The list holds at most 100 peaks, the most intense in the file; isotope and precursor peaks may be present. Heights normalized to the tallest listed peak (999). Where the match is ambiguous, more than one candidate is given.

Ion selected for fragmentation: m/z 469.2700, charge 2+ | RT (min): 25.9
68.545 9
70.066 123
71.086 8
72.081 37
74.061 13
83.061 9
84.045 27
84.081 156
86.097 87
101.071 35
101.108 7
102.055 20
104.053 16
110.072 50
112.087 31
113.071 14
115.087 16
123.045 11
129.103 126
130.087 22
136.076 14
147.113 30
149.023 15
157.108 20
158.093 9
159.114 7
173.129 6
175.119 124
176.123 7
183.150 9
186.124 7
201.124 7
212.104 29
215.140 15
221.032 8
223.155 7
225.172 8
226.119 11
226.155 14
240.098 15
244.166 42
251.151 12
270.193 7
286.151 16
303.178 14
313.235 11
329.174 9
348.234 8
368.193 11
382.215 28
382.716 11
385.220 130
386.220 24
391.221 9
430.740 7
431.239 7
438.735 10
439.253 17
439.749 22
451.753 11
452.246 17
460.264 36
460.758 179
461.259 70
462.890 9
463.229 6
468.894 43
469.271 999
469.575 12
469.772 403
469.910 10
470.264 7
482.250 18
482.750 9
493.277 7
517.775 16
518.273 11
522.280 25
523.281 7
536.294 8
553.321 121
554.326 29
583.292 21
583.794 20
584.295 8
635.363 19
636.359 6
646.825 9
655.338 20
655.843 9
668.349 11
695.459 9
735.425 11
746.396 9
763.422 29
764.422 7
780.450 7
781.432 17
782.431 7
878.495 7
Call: RLDHLQR (99%)
PTMs: none; Elemental formula: C39H68N16O11; Monoisotopic mass: 936.5253 Da; Precursor error: +0.1 ppm; Explained intensity: 69%; Order taken from the database: none
Peak assignments: y1 = 175.12; y2 = 303.18; y4 = 553.32; y5 = 668.35; y6 = 781.43; y6 2+ = 391.22; b2 = 270.19; b3 = 385.22; b4 = 522.28; b5 = 635.36; b6 = 763.42; b6 2+ = 382.22; y1-H2O = 157.11; y1-NH3 = 158.09; y2-NH3 = 286.15; y4-NH3 = 536.29; b3-NH3 = 368.19; b6-NH3 = 746.40; a6 = 735.43; precursor-H2O 2+ = 460.26; precursor-NH3 2+ = 460.76; precursor 2+ = 469.27; HL-CO internal = 223.16; HL internal = 251.15; imm Q-NH3 = 84.05; imm L/I = 86.10; imm Q = 101.07; imm H = 110.07; imm R-NH3 = 112.09; y1 isotope = 176.12; b6 2+ isotope = 382.72; b3 isotope = 386.22; precursor-NH3 2+ isotope = 461.26; precursor 2+ isotope = 469.77; b4 isotope = 523.28; y4 isotope = 554.33; b6 isotope = 764.42; y6 isotope = 782.43

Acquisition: Organisms in this study: Homo sapiens and Mus musculus. Peptides were generated by digestion with trypsin. For these measurements the instrument was Q Exactive.